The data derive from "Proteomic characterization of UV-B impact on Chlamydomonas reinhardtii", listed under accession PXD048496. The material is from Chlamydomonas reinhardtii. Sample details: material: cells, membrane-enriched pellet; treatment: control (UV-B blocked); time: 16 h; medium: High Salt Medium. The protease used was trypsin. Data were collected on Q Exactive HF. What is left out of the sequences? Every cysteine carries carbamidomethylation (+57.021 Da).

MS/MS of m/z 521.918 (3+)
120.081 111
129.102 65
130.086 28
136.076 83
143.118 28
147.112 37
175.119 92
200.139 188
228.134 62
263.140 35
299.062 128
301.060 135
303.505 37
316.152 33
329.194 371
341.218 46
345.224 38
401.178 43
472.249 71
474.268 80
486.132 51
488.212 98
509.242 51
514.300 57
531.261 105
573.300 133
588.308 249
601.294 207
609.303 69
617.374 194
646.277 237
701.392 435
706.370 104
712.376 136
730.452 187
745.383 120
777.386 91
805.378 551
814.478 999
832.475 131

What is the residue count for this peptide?
A total of 14 residues.

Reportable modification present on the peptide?
No.

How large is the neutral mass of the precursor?
First m/z − 1.00728, then × 3: 1562.732 Da.

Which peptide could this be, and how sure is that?
REDSLFGLDSDPGR (prob. 99%)

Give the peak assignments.
805.378 → b7
329.194 → y3
646.277 → y6
601.294 → b5
573.300 → a5
120.081 → Imm-F
531.261 → y5
488.212 → b4
175.119 → y1
777.386 → a7
401.178 → b3
316.152 → internal DSL
Likely also present: NILLNEGIR [z=2] - b2 228.134, b3 341.218, y3 345.224, y4 474.268, y5 588.308, y6 701.392, y7 814.478